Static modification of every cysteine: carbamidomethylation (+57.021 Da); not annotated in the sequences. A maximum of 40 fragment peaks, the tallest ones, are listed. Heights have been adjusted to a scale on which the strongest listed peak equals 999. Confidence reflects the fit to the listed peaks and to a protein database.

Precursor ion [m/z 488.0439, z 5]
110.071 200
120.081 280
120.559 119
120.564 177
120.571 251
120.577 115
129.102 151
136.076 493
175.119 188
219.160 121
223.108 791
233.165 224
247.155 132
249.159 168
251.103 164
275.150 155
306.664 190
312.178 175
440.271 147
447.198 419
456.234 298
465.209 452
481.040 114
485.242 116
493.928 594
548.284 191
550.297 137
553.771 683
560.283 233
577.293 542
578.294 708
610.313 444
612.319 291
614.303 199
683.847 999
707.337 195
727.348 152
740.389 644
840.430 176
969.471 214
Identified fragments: 175.119 is y(1), 312.178 is y(2), 440.271 is y(3), 612.319 is y(5), 306.664 is y(5)^2, 727.348 is y(6), 840.430 is y(7), 969.471 is y(8), 485.242 is y(8)^2, 553.771 is y(9)^2, 610.313 is y(10)^2, 683.847 is y(11)^2, 456.234 is y(11)^3, 740.389 is y(12)^2, 493.928 is y(12)^3, 548.284 is y(13)^3, 577.293 is y(14)^3, 465.209 is b(4), 578.294 is b(5), 707.337 is b(6), 275.150 is b(2)-H2O, 447.198 is b(4)-H2O, 560.283 is b(5)-H2O, 550.297 is a(5), 223.108 is int(SY-CO), 251.103 is int(SY), 110.071 is immonium H, 120.081 is immonium F, 136.076 is immonium Y
Top candidate: [+42.0106]-IHGDLESYIFLHELDGDKHR (confidence 90%)
Elemental formula: C109H162N30O34 | Calculated mass: 2435.1870 Da | Precursor mass error: -1.6 ppm | Matched intensity: 85% | Cleavages seen: 15 of 19 | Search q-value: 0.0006 | Source protein: Condensin complex subunit capg-1 (capg-1, G5EFJ4) | Species: Caenorhabditis elegans | Precursor neutral mass: 2435.183 Da

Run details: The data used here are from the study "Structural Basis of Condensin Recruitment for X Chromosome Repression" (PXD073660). The sample derives from Caenorhabditis elegans. Digestion of the proteins employed trypsin. Acquired on Orbitrap Ascend.